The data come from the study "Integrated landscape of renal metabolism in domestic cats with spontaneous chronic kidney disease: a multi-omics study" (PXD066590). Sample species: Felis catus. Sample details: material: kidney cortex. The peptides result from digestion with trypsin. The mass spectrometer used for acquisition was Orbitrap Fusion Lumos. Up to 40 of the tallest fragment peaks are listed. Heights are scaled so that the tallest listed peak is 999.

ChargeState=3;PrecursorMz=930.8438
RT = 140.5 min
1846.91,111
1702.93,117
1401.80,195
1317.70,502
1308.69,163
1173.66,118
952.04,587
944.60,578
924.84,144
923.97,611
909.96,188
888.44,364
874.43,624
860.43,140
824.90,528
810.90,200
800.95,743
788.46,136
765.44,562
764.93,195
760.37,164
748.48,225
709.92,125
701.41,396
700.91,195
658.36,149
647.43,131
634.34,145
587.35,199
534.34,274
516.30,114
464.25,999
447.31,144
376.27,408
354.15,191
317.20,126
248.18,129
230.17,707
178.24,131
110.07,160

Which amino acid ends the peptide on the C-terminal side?
Residue: lysine (K).

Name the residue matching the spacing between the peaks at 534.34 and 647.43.
Observed 113.09, residue mass 113.08, matched to leucine or isoleucine (L/I).

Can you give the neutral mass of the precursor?
Applying (m/z − 1.00728) × 3 yields 2789.510 Da.

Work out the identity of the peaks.
230.17: intact tag; 317.20: b1; 376.27: y1; 447.31: y2; 516.30: b3; 534.34: y3; 647.43: y4; 700.91: y11^2; 748.48: y5; 760.37: b12^2; 800.95: y13-H2O^2; 824.90: b13^2; 874.43: b14^2; 888.44: b6; 923.97: b15^2; 924.84: p-H2O^3; 944.60: y7; 952.04: y16^2; 1846.91: b15

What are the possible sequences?
[TMT6plex]-SQAAWDAGRFAEEVVPVTISAK[TMT6plex] (prob. 99%)